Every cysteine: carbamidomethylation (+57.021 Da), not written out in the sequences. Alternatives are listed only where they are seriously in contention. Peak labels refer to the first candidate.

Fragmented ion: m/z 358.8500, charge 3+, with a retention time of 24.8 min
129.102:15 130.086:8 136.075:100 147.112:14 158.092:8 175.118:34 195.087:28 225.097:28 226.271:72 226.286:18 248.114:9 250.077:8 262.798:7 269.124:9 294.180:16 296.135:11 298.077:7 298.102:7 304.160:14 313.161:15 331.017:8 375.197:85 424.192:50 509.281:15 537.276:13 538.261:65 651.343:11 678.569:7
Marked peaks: y1 +R 175.118, y2 +E 304.160, y3 +A 375.197, y4 +Y 538.261, y5 +L 651.343, y8(3+) +SAQ 313.161, b2 +HS 225.097, b3 +A 296.135, b4 +Q 424.192, b5 +L 537.276, y1-NH3 158.092, a5 509.281, immonium Y 136.075
Candidate: HSAQLYAER, 99%
Modified residues: none | Monoisotopic mass: 1073.5254 Da | Mass error: +2.6 ppm | Matched intensity: 66% | Bond coverage: 8 of 8 | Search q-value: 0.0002 | From protein: 2-oxoglutarate dehydrogenase, mitochondrial (CHLRE_12g537200v5, A0A2K3D581) | Species: Chlamydomonas reinhardtii

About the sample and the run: Species listed for the study: Synechocystis sp. PCC 6803 and Chlamydomonas reinhardtii. Experimental condition: extract: co-immunoprecipitation eluate, in-gel trypsin digest. The peptides result from digestion with trypsin. Peptides were fragmented with HCD.